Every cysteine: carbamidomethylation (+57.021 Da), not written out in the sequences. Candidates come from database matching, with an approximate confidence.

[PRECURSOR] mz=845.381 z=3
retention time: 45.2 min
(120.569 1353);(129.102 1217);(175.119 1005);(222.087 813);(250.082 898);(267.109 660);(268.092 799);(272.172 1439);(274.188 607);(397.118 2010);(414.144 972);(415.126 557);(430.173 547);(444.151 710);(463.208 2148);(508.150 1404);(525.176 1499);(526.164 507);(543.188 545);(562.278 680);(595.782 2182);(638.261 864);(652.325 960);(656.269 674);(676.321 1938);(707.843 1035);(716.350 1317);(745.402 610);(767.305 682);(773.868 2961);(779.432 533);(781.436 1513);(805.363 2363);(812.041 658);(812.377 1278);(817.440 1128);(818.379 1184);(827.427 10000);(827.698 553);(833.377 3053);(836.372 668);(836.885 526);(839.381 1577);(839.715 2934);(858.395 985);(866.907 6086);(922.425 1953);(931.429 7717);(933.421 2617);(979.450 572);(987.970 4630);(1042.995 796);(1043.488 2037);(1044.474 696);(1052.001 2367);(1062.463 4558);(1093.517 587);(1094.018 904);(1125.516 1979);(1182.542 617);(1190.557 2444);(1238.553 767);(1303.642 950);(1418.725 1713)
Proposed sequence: no reliable match
Neutral mass: 2533.121 Da

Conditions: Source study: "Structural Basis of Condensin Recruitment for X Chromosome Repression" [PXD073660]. The sample material stems from Caenorhabditis elegans. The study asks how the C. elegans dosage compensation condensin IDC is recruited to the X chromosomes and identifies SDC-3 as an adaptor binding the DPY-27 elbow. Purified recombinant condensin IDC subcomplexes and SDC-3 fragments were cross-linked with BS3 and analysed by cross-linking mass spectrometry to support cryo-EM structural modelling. Experimental condition: treatment: BS3 cross-linking; dose: 0.5 mM BS3; extract: in-gel trypsin digest of cross-linked bands. The peptides result from digestion with trypsin. The mass spectrometer was Orbitrap Ascend.